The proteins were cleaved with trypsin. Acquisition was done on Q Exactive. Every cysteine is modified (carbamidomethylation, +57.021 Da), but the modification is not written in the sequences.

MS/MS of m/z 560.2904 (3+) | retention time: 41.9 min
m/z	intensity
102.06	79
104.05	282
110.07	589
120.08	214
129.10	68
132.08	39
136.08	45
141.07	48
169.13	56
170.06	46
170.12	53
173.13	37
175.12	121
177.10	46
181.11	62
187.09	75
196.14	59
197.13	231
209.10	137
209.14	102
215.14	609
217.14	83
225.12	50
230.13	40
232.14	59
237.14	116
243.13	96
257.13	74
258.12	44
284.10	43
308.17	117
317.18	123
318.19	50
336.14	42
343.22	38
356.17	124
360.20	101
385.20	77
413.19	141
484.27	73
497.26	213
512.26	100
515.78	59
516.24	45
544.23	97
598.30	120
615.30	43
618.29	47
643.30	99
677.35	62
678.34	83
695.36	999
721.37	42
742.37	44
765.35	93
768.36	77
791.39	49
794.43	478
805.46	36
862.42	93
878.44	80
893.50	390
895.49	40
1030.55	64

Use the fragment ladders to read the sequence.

The neutral mass is 1677.849 Da for the 3+ precursor at m/z 560.2904.

Take water plus a proton (19.018) as the start and read the y series from the C-terminus:
y1 175.12: +156.10 = R
y2 232.14: +57.02 = G
y3 360.20: +128.06 = Q
y4 497.26: +137.06 = H
y5 598.30: +101.04 = T
y6 695.36: +97.06 = P
y7 794.43: +99.07 = V
y8 893.50: +99.07 = V
y9 1030.55: +137.05 = H
The last y ion falls 648.31 short of MH+, which corresponds to residues left unassigned

Combined: (648.31 Da)HVVPTHQGR. These steps give only the mass of each gap.

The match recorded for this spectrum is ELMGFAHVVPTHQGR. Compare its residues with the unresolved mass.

648.31 = ELMGFA (calculated 648.294)
Peptide mass: 1677.841 Da (calculated).

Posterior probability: 99%
Labelled peaks: 102.06 is a1, 104.05 is immonium M, 110.07 is immonium H, 120.08 is immonium F, 169.13 is int VP-CO, 175.12 is y1, 181.11 is int AH-CO, 197.13 is int VP, 209.10 is int AH, 209.14 is int HV-CO, 215.14 is a2, 225.12 is b2-H2O, 232.14 is y2, 237.14 is int HV, 243.13 is b2, 308.17 is int AHV, 336.14 is int MGF, 356.17 is b3-H2O, 360.20 is y3, 413.19 is b4-H2O, 497.26 is y4, 515.78 is y9++, 598.30 is y5, 677.35 is y6-H2O, 678.34 is y6-NH3, 695.36 is y6, 768.36 is b7-H2O, 794.43 is y7, 893.50 is y8, 1030.55 is y9